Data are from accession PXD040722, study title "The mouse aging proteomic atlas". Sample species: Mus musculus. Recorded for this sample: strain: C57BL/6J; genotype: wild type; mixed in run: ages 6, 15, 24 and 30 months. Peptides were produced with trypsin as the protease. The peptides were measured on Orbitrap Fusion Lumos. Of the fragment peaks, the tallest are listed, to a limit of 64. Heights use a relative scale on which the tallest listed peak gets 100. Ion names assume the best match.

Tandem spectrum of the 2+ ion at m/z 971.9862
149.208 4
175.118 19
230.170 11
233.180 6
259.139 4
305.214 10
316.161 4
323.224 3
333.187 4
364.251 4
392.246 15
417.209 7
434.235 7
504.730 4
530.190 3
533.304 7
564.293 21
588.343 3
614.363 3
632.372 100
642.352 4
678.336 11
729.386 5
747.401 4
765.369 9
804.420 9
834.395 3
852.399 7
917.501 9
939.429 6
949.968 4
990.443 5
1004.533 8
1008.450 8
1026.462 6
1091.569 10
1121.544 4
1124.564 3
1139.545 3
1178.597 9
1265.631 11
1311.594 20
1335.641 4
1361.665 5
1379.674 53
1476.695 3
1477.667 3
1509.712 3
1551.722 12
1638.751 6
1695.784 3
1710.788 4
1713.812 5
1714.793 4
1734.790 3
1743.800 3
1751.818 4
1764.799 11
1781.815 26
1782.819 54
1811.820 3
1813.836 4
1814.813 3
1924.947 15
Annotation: 175.118: y1 +R, 333.187: y3 +GT, 434.235: y4 +T, 533.304: y5 +V, 632.372: y6 +V, 747.401: y7 +D, 804.420: y8 +G, 917.501: y9 +L, 1004.533: y10 +S, 1091.569: y11 +S, 1178.597: y12 +S, 1265.631: y13 +S, 1379.674: y14 +N, 1551.722: y16 +GD, 392.246: b1 +[TMTpro]-S, 564.293: b3 +GD, 678.336: b4 +N, 765.369: b5 +S, 852.399: b6 +S, 939.429: b7 +S, 1026.462: b8 +S, 1139.545: b9 +L, 1311.594: b11 +GD, 259.139: y2-NH3, 316.161: y3-NH3, 417.209: y4-NH3, 614.363: y6-H2O, 729.386: y7-H2O, 1361.665: y14-H2O, 1476.695: y15-H2O, 1477.667: y15-NH3, 834.395: b6-H2O, 1008.450: b8-H2O, 1121.544: b9-H2O, 1751.818: b16-NH3, 364.251: a1, 305.214: whole tag
Top candidate: [TMTpro]-SGDNSSSSLGDVVTGTR [confident]
Molecular formula: C71[13C]7H132N22[15N]2O33
Monoisotopic mass: 1941.9564 Da
Intensity explained: 68%
Backbone bonds with an ion: 14 of 16
Source protein: Voltage-dependent L-type calcium channel subunit beta-1 (Cacnb1, Q8R3Z5)
Neutral mass: 1941.958 Da